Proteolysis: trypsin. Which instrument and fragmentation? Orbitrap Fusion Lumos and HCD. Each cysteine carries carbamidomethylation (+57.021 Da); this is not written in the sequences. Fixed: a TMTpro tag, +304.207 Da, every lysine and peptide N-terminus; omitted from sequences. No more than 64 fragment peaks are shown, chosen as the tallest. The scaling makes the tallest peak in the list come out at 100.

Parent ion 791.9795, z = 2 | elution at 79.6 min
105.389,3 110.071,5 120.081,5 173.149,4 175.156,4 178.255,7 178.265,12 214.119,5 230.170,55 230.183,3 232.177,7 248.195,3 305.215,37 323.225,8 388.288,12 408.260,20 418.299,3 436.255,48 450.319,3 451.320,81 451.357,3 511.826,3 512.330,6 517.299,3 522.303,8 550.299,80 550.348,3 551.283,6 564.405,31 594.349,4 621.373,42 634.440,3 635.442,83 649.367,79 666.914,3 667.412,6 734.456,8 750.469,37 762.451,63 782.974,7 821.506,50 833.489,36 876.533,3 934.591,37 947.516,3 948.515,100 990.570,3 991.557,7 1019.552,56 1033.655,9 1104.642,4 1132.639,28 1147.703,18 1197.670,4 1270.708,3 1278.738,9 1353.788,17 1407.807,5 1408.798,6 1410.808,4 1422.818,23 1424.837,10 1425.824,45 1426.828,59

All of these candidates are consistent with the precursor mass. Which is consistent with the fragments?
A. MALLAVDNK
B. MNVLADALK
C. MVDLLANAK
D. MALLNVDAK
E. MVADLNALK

B, peptide MNVLADALK. The number of matched b and y ions is 4 for A, 16 for B, 5 for C, 4 for D and 8 for E.

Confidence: secure, 99%
Peak identities: 948.52 (b6) | 635.44 (y3) | 451.32 (y1) | 550.30 (b2) | 649.37 (b3) | 762.45 (b4) | 1019.55 (b7) | 821.51 (y5) | 436.26 (b1) | 621.37 (a3) | 750.47 (y4) | 305.22 (whole tag) | 934.59 (y6) | 833.49 (b5) | 564.41 (y2) | 1132.64 (b8) | 408.26 (a1) | 1147.70 (y8) | 1033.66 (y7) | 522.30 (a2) | 734.46 (a4) | 991.56 (a7) | 782.97 (precursor-H2O(2+)) | 214.12 (int NV) | 1104.64 (a8)